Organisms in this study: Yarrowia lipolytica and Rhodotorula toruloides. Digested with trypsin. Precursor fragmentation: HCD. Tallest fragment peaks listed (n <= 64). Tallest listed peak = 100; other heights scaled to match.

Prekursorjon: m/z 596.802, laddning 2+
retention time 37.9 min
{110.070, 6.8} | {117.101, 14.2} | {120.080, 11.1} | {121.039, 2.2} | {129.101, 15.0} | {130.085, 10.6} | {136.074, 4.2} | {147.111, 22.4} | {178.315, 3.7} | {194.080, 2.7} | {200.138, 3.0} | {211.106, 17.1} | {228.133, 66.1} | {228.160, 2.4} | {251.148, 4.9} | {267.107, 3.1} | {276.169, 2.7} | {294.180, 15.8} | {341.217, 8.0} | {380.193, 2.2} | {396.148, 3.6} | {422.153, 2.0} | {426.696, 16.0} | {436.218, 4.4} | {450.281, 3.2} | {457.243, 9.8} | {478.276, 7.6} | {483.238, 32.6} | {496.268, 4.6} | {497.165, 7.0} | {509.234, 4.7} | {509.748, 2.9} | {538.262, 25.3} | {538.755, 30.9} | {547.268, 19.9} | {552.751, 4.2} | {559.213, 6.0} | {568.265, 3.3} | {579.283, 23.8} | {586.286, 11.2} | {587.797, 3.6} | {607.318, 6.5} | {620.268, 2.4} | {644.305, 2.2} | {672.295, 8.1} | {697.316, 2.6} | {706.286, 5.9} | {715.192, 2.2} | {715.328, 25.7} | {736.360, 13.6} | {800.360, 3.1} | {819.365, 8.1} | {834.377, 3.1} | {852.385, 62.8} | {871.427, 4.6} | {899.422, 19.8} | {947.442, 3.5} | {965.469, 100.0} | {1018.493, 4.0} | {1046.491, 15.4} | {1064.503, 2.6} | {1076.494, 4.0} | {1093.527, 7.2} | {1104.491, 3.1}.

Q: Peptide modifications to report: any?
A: Nope.

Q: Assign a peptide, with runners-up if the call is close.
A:
1. VQLHEEYFK [99%]

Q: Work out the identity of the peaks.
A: 110.07 [H immonium] | 120.08 [F immonium] | 129.10 [y1-18] | 130.09 [y1-17] | 136.07 [Y immonium] | 147.11 [y1] | 200.14 [a2] | 211.11 [b2-17] | 228.13 [b2] | 251.15 [internal-LH] | 267.11 [internal-HE] | 276.17 [y2-18] | 294.18 [y2] | 341.22 [b3] | 380.19 [internal-LHE] | 396.15 [internal-HEE] | 422.15 [internal-EEY] | 426.70 [y6^2] | 450.28 [a4] | 457.24 [y3] | 478.28 [b4] | 483.24 [y7^2] | 509.23 [internal-LHEE] | 538.26 [y8-18^2] | 538.76 [y8-17^2] | 547.27 [y8^2] | 559.21 [internal-HEEY] | 586.29 [y4] | 587.80 [parent-18^2] | 607.32 [b5] | 697.32 [y5-18] | 715.33 [y5] | 736.36 [b6] | 834.38 [y6-18] | 852.39 [y6] | 871.43 [a7] | 899.42 [b7] | 965.47 [y7] | 1018.49 [a8] | 1046.49 [b8] | 1076.49 [y8-17] | 1093.53 [y8]